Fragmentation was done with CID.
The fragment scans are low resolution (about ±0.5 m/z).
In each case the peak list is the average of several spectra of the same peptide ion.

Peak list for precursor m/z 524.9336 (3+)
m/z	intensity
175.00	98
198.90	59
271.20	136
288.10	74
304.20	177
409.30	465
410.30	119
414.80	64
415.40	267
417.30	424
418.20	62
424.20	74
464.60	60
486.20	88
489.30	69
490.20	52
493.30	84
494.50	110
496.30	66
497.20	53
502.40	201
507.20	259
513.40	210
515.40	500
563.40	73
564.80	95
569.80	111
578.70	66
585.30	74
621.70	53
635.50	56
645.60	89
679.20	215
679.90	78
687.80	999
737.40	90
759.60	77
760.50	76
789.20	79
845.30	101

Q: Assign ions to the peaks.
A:
y1 +R	175.00
y2 +E	304.20
y3 +I	417.30
y5 +DL	645.60
y6 +N	759.60
y12^2	687.80
y13^2 +V	737.40
b5	585.30
b11^2	578.70
b12^2 +I	635.50
b11-H2O^2	569.80
b10-H2O^2 or y4-NH3	513.40
y3 13C	418.20

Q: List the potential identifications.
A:
  VVKEEGGDNDLIER, probability 99%